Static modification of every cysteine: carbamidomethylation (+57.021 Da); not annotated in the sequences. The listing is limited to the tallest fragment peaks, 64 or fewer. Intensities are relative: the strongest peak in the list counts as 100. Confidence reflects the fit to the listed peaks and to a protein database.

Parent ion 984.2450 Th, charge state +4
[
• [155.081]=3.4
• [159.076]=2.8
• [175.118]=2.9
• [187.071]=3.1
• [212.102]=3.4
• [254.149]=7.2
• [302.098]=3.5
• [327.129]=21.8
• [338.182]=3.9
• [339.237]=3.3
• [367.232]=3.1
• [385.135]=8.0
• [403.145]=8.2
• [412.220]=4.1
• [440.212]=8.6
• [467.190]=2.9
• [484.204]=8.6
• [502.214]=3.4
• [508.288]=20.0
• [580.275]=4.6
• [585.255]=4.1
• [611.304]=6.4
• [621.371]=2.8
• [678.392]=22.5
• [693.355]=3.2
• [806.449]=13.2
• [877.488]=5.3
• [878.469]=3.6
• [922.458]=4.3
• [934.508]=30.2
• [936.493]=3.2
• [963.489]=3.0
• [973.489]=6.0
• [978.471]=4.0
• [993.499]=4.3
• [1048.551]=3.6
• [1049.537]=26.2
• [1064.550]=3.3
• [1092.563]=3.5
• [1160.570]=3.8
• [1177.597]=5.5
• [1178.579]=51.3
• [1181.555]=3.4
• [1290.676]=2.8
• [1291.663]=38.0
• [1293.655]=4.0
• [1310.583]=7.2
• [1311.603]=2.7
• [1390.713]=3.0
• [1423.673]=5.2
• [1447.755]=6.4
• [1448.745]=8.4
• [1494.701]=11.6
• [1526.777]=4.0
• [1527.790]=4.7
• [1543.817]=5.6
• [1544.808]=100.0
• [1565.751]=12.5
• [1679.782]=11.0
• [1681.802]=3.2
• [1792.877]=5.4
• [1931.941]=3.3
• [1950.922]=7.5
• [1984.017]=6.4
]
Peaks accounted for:
y1: 175.118
y2: 338.182
y4: 508.288
y5: 621.371
y6: 678.392
y7: 806.449
y8: 877.488
y9: 934.508
y10: 1049.537
y11: 1178.579
y12: 1291.663
y14: 1447.755
y15: 1544.808
y19: 1984.017
b2: 187.071
b3: 302.098
b4: 403.145
b5: 502.214
b13: 1310.583
b14: 1423.673
b15: 1494.701
b16: 1565.751
b17: 1679.782
b18: 1792.877
b20: 1950.922
y11-18: 1160.570
y15-17: 1527.790
b4-18: 385.135
b5-18: 484.204
b6-18: 585.255
a2: 159.076
int. PG: 155.081
int. PN: 212.102
int. PGV: 254.149
int. PND: 327.129
int. LPGV: 367.232
int. PNDL: 440.212
int. PGVIEN[+0.9840]: 611.304
Ranked matches:
1. DADTVTVDGVHAELAANIGTPNDLPGVIEN[+0.9840]GAQGIGLYR (0.98)
Modified residues: deamidation on N30 | Backbone bonds with an ion: 24 of 38 | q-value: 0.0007 | Stretches of unproven order: D1-A2, T6-E13, G19-T20, P21-L24, G26-V27, G36-L37

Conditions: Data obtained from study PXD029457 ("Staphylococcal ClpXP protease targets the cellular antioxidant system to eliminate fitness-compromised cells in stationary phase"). The origin of the sample is Staphylococcus aureus. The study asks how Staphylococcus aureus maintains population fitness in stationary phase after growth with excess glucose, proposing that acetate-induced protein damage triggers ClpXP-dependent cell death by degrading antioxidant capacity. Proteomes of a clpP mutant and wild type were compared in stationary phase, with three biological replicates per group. Proteolytic enzyme: trypsin. Run on Orbitrap Fusion Lumos.